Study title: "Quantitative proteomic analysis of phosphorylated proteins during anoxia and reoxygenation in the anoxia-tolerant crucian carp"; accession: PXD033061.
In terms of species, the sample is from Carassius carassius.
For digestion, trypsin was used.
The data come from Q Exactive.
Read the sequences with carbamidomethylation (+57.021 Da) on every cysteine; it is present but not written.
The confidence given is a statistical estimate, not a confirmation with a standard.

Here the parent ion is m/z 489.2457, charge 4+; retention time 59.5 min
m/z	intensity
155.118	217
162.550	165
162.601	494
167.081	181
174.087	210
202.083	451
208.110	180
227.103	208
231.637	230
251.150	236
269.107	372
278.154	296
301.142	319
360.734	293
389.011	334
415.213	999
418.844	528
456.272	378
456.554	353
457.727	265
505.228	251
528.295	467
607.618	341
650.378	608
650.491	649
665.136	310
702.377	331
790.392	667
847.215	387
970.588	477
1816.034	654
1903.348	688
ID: NSNLDKHNLQDFIHMK
Probability: 90%
Mods: none
Elemental formula: C84H132N26O26S
Calculated monoisotopic mass: 1952.9527 Da
Error: +0.5 ppm
Intensity explained: 26%
Cleavages seen: 5 of 15
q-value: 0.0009
What each peak is: 174.087 is a2, 202.083 is b2, 208.110 is y3++, 278.154 is y2, 415.213 is y3, 528.295 is y4, 790.392 is y6